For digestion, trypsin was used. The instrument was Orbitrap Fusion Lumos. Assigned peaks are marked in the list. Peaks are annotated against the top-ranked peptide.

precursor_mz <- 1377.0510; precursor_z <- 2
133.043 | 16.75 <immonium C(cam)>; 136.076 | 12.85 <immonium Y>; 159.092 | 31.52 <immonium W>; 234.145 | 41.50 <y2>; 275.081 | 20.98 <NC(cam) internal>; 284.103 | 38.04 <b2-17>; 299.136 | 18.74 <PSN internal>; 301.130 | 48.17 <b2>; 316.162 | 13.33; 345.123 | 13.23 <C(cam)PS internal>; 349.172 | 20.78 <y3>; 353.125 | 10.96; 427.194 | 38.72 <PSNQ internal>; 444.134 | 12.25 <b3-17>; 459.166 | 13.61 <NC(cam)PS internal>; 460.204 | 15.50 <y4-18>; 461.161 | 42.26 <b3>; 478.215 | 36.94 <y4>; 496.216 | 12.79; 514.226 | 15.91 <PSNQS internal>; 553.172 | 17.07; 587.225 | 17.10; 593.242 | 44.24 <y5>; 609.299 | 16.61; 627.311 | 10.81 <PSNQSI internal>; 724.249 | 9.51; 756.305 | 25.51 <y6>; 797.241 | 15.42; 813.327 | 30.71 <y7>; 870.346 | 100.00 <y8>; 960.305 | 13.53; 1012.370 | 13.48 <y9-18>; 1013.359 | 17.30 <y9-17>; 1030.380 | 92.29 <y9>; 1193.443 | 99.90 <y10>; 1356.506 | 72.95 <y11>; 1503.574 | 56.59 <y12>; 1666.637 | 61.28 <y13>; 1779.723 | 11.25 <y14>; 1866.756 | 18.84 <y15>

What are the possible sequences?
#1 WNC(cam)PSNQSIYFYYC(cam)GGYDEDSK (high, 99%)

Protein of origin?
Uncharacterized protein (CTM46_00600, A0A2D3LHS1), residues 574 to 595 (shared; other genes: 13).

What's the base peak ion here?
It is y8 at m/z 870.346: the last 8 residues (GGYDEDSK), charge 1+.